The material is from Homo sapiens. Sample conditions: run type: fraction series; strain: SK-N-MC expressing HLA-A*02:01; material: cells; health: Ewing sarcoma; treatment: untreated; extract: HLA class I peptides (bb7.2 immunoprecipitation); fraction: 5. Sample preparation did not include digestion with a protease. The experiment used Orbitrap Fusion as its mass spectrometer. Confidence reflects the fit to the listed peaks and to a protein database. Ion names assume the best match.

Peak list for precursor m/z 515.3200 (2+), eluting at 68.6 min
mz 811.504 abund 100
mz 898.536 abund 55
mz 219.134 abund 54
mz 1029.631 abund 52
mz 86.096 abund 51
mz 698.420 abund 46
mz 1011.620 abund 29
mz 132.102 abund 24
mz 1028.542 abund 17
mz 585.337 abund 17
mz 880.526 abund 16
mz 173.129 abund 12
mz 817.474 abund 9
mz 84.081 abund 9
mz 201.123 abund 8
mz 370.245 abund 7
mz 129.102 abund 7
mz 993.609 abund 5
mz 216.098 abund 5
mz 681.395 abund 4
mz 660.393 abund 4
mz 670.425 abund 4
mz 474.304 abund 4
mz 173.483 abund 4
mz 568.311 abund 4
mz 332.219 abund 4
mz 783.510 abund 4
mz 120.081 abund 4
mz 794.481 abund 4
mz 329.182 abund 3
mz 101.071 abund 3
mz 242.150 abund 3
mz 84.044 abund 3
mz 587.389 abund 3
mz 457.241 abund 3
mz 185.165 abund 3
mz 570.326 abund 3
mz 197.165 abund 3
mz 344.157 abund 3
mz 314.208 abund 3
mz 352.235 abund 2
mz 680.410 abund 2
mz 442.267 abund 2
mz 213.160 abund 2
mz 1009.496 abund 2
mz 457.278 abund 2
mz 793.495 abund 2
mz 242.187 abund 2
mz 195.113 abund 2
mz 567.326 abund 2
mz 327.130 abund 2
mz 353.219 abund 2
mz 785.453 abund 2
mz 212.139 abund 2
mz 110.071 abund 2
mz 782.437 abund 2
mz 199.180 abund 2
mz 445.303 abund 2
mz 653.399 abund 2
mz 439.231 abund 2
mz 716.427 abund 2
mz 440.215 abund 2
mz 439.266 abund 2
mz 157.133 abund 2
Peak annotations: y1 +I 132.102; y2 +S 219.134; y3 +L 332.219; y4 +L 445.303; y6 +SQ 660.393; b2 +KL 242.187; b3 +Q 370.245; b4 +S 457.278; b5 +Q 585.337; b6 +L 698.420; b7 +L 811.504; b8 +S 898.536; y2-H2O 201.123; y3-H2O 314.208; b3-H2O 352.235; b3-NH3 353.219; b4-H2O 439.266; b5-H2O 567.326; b5-NH3 568.311; b6-H2O 680.410; b6-NH3 681.395; b7-H2O 793.495; b7-NH3 794.481; b8-H2O 880.526; a6 670.425; a7 783.510; p 1029.631; internal QS 216.098; internal LQ 242.150; internal LQS 329.182; internal QSQ 344.157; internal SQLL 442.267; internal LQSQ 457.241; imm Q-NH3 84.044; imm K-NH3 84.081; imm L/I 86.096; imm Q 101.071
Best hit: KLQSQLLSI [60%]; KLQSQLLSL [40%]
The sequence fits with Ile and with Leu.
Observed mass: 1028.625 Da